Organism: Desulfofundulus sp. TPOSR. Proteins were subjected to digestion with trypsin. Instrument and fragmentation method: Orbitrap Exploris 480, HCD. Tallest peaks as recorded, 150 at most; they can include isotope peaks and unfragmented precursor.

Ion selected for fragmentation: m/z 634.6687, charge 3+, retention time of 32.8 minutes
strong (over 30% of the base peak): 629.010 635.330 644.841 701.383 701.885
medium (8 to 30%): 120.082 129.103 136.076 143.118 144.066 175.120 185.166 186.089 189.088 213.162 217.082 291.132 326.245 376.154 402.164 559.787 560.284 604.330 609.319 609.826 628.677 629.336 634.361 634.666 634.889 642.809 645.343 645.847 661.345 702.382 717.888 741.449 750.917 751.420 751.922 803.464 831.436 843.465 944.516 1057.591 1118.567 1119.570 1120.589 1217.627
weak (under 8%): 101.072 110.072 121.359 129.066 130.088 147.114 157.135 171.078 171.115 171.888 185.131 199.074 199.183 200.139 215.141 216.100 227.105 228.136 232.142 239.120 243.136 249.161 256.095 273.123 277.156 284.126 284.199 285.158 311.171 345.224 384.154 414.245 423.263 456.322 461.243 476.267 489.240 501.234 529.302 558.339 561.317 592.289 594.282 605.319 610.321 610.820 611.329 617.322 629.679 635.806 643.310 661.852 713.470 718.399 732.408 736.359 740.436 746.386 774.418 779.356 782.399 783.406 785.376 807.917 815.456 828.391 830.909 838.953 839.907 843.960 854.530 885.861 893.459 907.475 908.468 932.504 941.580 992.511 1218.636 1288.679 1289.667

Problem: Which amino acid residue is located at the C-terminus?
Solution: Arginine, i.e. R.

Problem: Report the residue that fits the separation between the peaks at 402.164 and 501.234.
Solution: Delta = 99.070; match: valine (V) (residue mass 99.068).

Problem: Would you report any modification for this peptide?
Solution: Modifications to report: none.

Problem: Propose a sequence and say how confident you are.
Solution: DTGQVLAVGEEAKQMIGR
Certainty: 99%
Other possibilities: none found

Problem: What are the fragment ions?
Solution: y13²⁺ 701.383; y12²⁺ 644.841; y13²⁺ M+1 701.885; y10 1118.567; y10²⁺ 559.787; y11²⁺ 609.319; y14²⁺ 750.917; a2 189.088; y11²⁺ M+1 609.826; y14²⁺ M+1 751.420; b2 217.082; y12²⁺ M+1 645.343; y10²⁺ M+1 560.284; y10 M+1 1119.570; y13²⁺ M+2 702.382; y16²⁺ 843.465; y1 175.120; y12²⁺ M+2 645.847; b4 402.164; y5 604.330; y14²⁺ M+2 751.922; y7 803.464; precursor³⁺ 634.666; y11 1217.627; y16²⁺ M+1 843.960; y8 932.504; b2-H2O 199.074; GQV internal 285.158; VLA internal 284.199; y11 M+1 1218.636; b3-H2O 256.095; y2 232.142; b4-H2O 384.154; y4 476.267; y6 732.408; y12 1288.679; imm Q 101.072; b5 501.234; y3 345.224; AVG internal 228.136

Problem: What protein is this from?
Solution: Cell shape-determining protein MreB (mreB, A0A1M6FJQ7, Desulfofundulus thermosubterraneus), residues 41 to 58.